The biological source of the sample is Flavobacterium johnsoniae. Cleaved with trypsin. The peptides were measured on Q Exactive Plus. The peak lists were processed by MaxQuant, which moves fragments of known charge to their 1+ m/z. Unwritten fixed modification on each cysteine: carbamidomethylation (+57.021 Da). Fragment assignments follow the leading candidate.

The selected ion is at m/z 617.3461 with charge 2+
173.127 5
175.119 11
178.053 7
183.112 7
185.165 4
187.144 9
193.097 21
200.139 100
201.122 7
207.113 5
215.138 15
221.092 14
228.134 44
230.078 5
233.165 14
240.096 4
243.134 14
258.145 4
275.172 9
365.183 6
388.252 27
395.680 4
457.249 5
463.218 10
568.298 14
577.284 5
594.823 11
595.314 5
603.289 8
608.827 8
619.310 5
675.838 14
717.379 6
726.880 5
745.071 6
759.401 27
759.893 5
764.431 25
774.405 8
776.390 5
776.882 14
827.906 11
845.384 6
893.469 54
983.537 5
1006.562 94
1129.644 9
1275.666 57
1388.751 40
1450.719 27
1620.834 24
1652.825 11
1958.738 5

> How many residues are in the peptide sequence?
The peptide has 10 residues.

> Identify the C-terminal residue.
Lysine [K].

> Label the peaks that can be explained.
275.172,y2
388.252,y3
764.431,y6
893.469,y7
1006.562,y8
228.134,b2
258.145,y2-NH3
200.139,a2
608.827,precursor-NH3++
215.138,IE-CO internal
243.134,IE internal

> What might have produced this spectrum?
NIIEYNVIQK - 99%

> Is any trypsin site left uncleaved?
No missed cleavages.

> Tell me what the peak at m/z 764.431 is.
Ion: y6. m/z: 764.431. Corresponds to the last 6 residues (YNVIQK), charge 1+.